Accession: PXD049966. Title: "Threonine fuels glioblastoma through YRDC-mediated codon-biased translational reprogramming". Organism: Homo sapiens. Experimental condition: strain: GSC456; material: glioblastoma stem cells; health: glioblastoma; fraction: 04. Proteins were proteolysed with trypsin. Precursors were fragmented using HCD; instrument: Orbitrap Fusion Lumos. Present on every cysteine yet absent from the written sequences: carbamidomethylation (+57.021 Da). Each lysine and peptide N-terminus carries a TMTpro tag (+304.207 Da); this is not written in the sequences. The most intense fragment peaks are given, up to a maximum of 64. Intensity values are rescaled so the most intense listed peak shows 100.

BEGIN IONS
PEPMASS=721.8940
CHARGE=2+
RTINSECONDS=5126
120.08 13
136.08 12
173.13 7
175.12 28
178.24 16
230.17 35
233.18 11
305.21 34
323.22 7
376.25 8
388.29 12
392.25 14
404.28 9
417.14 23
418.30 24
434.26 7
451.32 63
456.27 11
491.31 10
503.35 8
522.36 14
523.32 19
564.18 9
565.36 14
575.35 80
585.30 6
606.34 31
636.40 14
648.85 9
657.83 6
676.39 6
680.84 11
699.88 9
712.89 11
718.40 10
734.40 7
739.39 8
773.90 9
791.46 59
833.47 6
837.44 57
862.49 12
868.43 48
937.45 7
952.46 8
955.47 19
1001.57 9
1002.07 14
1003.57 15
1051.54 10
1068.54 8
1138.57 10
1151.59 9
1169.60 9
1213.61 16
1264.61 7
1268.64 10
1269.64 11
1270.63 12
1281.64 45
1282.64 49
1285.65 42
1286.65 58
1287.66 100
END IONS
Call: SVDFDSLTVR
How sure: 99%
Modifications: only the fixed ones | Molecular formula: C57[13C]7H104N14[15N]2O21 | Calculated mass: 1441.7737 Da | Precursor mass error: -0.2 ppm | Share of listed intensity explained: 31% | Protein match: CD2-associated protein (CD2AP, Q9Y5K6) | Protein positions: 458-467 | Protein's organism: Homo sapiens
Annotated peaks: {"175.12": "y1 +R", "575.35": "y5", "837.44": "y7 +FD", "952.46": "y8 +D", "1051.54": "y9 +V", "392.25": "b1 +S", "491.31": "b2 +V", "606.34": "b3 +D", "868.43": "b5 +FD", "955.47": "b6 +S", "1068.54": "b7 +L", "1169.60": "b8 +T", "937.45": "b6-H2O", "1151.59": "b8-H2O", "712.89": "precursor-H2O 2+", "120.08": "imm. F", "305.21": "intact tag"}